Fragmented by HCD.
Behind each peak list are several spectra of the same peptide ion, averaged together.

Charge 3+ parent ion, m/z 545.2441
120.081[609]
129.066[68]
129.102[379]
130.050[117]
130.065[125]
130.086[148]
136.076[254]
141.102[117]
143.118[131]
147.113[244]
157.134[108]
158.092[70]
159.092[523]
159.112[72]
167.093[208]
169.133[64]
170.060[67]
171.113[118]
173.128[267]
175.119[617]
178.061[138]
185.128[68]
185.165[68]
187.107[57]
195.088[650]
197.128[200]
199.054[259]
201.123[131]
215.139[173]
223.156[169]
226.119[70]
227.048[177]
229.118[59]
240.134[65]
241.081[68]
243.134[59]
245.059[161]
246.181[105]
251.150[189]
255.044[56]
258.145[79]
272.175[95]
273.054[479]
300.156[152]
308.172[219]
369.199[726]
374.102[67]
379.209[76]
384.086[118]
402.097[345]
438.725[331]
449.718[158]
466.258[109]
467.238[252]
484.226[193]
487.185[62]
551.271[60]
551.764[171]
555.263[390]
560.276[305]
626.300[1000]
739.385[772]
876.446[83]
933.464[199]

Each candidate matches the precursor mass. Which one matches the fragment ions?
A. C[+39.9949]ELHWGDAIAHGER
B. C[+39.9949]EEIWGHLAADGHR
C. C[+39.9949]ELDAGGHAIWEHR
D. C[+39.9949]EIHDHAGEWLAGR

B
Counting the matched b and y ions gives 2 for A, 13 for B, 2 for C and 2 for D.

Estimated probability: 99%
Peak labels: 626.300 y6, 739.385 y7, 369.199 y3, 195.088 GH internal, 175.119 y1, 159.092 Imm-W, 273.054 b2, 555.263 y5, 402.097 b3, 438.725 y8^2+, 560.276 y10^2+, 467.238 y9^2+, 308.172 GHL internal, 167.093 GH-CO internal, 933.464 y9, 484.226 y4, 251.150 HL internal, 215.139 EI-CO internal, 551.764 y10-NH3^2+, 223.156 HL-CO internal, 245.059 a2, 384.086 b3-H2O, 157.134 LA-CO internal, 876.446 y8, 379.209 GHLA internal, 158.092 y1-NH3, 185.128 LA internal, 374.102 a3, 551.271 y10-H2O^2+, 243.134 EI internal, 255.044 b2-H2O